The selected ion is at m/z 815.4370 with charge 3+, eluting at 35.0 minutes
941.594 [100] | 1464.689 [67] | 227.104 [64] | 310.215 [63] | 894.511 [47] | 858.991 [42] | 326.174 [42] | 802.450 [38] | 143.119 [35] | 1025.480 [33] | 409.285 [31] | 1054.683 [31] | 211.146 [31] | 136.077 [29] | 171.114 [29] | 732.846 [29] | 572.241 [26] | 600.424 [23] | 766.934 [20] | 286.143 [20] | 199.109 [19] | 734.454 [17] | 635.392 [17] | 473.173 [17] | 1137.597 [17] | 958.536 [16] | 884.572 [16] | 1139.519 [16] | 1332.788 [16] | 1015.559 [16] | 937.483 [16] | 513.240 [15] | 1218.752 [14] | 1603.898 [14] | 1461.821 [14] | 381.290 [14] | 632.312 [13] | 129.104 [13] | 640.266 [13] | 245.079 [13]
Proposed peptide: VADENQALAAEDYIGGNIALLRK
Est. probability: 99%
Other possibilities: none
PTMs: none; Molecular formula: C106H174N30O36; Mass error: +7.5 ppm; Explained intensity: 51%; Backbone bonds with an ion: 14 of 22; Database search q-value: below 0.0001
What each peak is:
941.594 [100] <y9> | 1464.689 [67] <?> | 227.104 [64] <?> | 310.215 [63] <?> | 894.511 [47] <y17++> | 858.991 [42] <y16++> | 326.174 [42] <?> | 802.450 [38] <y15++> | 143.119 [35] <a2> | 1025.480 [33] <?> | 409.285 [31] <?> | 1054.683 [31] <y10> | 211.146 [31] <?> | 136.077 [29] <imm. Y> | 171.114 [29] <b2> | 732.846 [29] <?> | 572.241 [26] <?> | 600.424 [23] <y5> | 766.934 [20] <y14++> | 286.143 [20] <b3> | 199.109 [19] <?> | 734.454 [17] <?> | 635.392 [17] <?> | 473.173 [17] <?> | 1137.597 [17] <y21++> | 958.536 [16] <y18++> | 884.572 [16] <y8> | 1139.519 [16] <?> | 1332.788 [16] <y12> | 1015.559 [16] <y19++> | 937.483 [16] <?> | 513.240 [15] <?> | 1218.752 [14] <?> | 1603.898 [14] <y15> | 1461.821 [14] <y13> | 381.290 [14] <?> | 632.312 [13] <?> | 129.104 [13] <y1-H2O> | 640.266 [13] <b6-NH3> | 245.079 [13] <int DE>

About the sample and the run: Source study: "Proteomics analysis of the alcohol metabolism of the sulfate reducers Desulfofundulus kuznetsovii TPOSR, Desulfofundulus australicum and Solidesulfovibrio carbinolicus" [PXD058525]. Sample conditions: material: cells; genotype: wild type; treatment: electron donor: ethanol; dose: 20 mM; medium: sulfate basal medium with cobalt and vitamin B12; time: mid-exponential phase. Digested with trypsin. The measurements used Orbitrap Exploris 480 as the mass spectrometer and HCD for fragmentation.